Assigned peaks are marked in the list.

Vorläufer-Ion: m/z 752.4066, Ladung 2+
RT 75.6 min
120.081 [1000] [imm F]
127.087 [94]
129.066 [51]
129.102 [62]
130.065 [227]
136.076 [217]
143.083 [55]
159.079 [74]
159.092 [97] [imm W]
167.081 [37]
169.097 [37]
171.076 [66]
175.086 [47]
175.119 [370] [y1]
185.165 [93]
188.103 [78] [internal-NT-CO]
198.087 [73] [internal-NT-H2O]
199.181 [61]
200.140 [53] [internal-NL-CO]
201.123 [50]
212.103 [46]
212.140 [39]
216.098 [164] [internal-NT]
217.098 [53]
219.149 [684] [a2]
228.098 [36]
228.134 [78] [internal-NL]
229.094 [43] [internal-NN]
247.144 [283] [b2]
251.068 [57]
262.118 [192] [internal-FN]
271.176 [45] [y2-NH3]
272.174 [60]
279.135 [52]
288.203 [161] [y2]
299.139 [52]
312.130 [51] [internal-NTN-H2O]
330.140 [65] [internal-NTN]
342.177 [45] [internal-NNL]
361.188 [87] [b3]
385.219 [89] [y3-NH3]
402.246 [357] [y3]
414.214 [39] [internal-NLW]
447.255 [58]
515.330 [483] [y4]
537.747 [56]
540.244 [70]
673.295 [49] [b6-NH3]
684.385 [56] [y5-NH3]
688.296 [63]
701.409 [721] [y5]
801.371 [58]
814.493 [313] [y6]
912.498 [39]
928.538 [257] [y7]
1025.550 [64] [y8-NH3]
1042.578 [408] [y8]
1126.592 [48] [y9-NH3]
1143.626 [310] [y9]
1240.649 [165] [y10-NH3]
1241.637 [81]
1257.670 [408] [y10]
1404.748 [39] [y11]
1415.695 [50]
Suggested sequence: VFNTNNLWINLR (confident)
PTMs: none
Explained intensity: 78%
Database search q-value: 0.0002
Source protein: UTP--glucose-1-phosphate uridylyltransferase (PTSG_07251, F2UEH6)
Position in protein: 311-322
Protein's organism: Salpingoeca rosetta
Observed mass: 1502.799 Da

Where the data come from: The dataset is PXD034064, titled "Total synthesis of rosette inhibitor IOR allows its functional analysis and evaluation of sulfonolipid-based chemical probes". Enzyme used for proteolysis: trypsin.